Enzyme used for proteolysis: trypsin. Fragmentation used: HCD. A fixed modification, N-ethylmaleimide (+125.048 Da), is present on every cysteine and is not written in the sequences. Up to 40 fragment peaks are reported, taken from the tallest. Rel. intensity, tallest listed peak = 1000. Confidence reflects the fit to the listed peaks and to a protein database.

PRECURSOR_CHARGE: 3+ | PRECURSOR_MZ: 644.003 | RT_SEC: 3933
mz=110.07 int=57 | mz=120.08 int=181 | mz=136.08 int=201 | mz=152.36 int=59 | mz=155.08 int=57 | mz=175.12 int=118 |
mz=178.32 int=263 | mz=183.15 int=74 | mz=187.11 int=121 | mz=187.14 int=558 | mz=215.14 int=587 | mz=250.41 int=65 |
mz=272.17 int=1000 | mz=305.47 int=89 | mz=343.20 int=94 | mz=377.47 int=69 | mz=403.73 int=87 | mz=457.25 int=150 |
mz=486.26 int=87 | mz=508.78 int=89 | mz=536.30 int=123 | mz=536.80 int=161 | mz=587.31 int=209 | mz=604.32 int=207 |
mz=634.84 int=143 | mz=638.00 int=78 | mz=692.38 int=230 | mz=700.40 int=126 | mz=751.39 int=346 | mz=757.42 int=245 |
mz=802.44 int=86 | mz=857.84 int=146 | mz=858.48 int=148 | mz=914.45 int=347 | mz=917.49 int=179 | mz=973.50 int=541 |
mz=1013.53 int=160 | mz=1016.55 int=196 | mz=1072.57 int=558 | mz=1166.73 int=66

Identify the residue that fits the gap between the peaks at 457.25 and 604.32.
The spacing comes out at 147.07. That corresponds to phenylalanine (F), residue mass 147.07.

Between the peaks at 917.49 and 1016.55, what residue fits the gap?
The residue matching the gap of 99.06 is valine (V), residue mass 99.07.

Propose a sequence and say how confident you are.
LLHAQEPQVYFFNAPR
Est. probability: 0.99

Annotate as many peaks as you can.
110.07 (imm. H) | 120.08 (imm. F) | 136.08 (imm. Y) | 175.12 (y1) | 272.17 (y2) | 343.20 (y3) | 457.25 (y4) | 508.78 (b9^2+) | 604.32 (y5) | 638.00 (prec-H2O^3+) | 692.38 (b6) | 751.39 (y6) | 914.45 (y7) | 917.49 (b8) | 1013.53 (y8) | 1016.55 (b9)
Probable co-eluting peptide: TLVDTGLSLDPR/2 at m/z 643.85, with 215.14 (b2) | 587.31 (y5) | 700.40 (y6) | 757.42 (y7) | 973.50 (y9) | 1072.57 (y10)